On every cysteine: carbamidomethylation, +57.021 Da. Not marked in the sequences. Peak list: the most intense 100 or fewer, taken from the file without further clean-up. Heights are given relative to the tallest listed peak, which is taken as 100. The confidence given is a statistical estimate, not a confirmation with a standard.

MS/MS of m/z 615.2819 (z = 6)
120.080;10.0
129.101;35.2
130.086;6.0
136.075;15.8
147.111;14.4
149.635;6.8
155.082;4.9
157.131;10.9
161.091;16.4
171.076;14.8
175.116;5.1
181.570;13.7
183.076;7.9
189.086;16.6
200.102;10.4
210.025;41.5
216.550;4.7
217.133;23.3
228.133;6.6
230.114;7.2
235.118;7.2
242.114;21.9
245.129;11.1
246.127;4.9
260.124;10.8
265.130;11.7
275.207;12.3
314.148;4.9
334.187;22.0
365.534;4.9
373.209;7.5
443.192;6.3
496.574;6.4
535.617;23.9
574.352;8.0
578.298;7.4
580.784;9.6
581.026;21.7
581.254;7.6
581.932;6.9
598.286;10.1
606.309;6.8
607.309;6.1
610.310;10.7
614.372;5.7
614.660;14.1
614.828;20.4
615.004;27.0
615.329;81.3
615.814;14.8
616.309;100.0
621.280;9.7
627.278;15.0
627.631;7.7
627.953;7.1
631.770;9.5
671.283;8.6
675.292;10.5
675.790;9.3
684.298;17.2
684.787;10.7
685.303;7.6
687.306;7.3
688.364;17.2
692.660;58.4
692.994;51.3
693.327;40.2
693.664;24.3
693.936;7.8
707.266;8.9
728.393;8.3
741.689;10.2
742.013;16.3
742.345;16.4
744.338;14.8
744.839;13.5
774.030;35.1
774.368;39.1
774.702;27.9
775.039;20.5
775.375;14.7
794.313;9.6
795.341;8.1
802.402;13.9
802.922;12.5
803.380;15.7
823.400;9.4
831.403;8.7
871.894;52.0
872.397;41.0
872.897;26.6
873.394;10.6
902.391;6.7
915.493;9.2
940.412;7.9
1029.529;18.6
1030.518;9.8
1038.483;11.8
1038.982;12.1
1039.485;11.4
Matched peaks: 120.080 is immonium F; 129.101 is y1-H2O; 130.086 is y1-NH3; 147.111 is y1; 161.091 is a2; 171.076 is b2-H2O; 189.086 is b2; 242.114 is b3-H2O; 260.124 is b3; 275.207 is y2; 334.187 is internal PVH; 373.209 is b4; 574.352 is y5; 627.278 is y16(3+); 631.770 is b12-H2O(2+); 675.292 is b13-H2O(2+); 675.790 is b13-H2O(2+)+i; 684.298 is b13(2+); 687.306 is y11-NH3(2+); 692.660 is y18(3+); 692.994 is y18(3+)+i; 693.327 is y18(3+)+2i; 693.664 is y18(3+)+3i; 741.689 is y19(3+); 744.338 is y12(2+); 744.839 is y12(2+)+i; 774.030 is y20(3+); 774.368 is y20(3+)+i; 774.702 is y20(3+)+2i; 775.039 is y20(3+)+3i; 871.894 is y15(2+); 872.397 is y15(2+)+i; 872.897 is y15(2+)+2i; 873.394 is y15(2+)+3i; 940.412 is y16(2+); 1038.483 is y18(2+); 1038.982 is y18(2+)+i; 1039.485 is y18(2+)+2i
ID: TSALSDKSCESNSPFPVHPGTPECCTHEGLEKK
Chance of being right: 90%
Mods: only the fixed ones
Calculated mass: 3685.6447 Da
Precursor mass error: +0.8 ppm
Matched intensity: 48%
Bonds covered: 12 of 32
Protein's organism: Bos taurus

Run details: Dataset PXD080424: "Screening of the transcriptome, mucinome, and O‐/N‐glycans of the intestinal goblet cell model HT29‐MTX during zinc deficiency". Origin (species): Homo sapiens. Cleaved with trypsin. MS2 spectra: HCD, acquired on Orbitrap Eclipse.